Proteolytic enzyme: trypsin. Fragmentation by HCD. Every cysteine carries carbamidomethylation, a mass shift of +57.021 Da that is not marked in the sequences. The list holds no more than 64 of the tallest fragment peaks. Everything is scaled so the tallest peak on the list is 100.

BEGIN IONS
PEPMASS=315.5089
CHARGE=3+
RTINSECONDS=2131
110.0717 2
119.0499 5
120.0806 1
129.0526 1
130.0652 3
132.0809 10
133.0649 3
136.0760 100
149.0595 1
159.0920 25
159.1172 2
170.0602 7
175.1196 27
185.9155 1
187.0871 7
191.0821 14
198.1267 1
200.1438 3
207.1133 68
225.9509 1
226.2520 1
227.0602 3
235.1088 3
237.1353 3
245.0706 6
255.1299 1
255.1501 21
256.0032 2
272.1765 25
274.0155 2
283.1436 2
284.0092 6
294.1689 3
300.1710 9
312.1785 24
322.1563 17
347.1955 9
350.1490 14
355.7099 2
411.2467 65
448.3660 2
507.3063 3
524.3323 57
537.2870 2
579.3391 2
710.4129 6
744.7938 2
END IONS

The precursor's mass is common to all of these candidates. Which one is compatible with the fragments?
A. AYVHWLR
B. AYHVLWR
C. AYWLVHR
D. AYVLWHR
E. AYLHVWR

C

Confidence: confident
Assigned peaks: 110.07: imm(H); 136.08: imm(Y); 159.09: imm(W); 175.12: y1; 207.11: a2; 235.11: b2; 237.14: VH internal; 272.18: WL-CO internal; 294.17: y2-H2O; 300.17: WL internal; 312.18: y2; 322.16: YW-CO internal; 347.20: y5-NH3++; 350.15: YW internal; 355.71: y5++; 411.25: y3; 507.31: y4-NH3; 524.33: y4; 710.41: y5